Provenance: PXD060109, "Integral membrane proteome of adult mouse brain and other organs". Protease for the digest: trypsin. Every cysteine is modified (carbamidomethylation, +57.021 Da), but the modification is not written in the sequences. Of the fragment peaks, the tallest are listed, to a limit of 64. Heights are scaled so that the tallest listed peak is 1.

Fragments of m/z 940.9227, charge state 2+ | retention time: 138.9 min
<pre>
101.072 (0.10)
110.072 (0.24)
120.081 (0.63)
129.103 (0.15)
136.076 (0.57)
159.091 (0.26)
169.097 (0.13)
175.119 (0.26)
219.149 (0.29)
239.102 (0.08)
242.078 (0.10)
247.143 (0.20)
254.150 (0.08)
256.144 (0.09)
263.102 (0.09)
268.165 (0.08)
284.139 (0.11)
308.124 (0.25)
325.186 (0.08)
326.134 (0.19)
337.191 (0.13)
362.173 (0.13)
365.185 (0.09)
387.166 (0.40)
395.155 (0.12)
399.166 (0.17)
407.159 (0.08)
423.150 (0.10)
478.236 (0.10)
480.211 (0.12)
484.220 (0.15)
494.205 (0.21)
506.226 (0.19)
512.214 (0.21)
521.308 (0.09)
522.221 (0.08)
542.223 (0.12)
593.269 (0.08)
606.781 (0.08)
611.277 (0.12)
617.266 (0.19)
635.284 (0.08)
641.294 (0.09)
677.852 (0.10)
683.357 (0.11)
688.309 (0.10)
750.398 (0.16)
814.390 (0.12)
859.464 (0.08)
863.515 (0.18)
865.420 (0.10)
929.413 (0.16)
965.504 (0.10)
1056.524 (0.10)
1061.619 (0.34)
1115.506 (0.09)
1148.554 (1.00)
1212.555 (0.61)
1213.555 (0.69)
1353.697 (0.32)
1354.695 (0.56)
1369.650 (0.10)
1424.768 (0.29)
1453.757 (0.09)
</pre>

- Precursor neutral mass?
  1879.831 Da. Working: subtract the proton mass 1.00728 from the m/z, then multiply by 2.

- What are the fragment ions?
  175.119 is y(1) +R; 683.357 is y(5); 814.390 is y(6) +M; 929.413 is y(7) +D; 1115.506 is y(8) +W; 1212.555 is y(9) +P; 606.781 is y(9)++; 688.309 is y(10)++ +Y; 247.143 is b(2) +VF; 362.173 is b(3) +D; 506.226 is b(5) +SG; 750.398 is y(6)-CH4SO; 865.420 is y(7)-CH4SO; 1148.554 is y(9)-CH4SO; 219.149 is a(2); 308.124 is internal SGY; 399.166 is internal PWD; 407.159 is internal FDSG; 423.150 is internal DSGY; 120.081 is immonium F; 136.076 is immonium Y; 159.091 is immonium W; 1213.555 is y(9) isotope

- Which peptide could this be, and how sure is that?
  VFDSGYPWDMIFM(ox)TR (95%)

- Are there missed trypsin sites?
  Missed cleavages: none.

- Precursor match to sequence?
  The theoretical value, m/z 940.9209, yields a relative error of +1.9 ppm.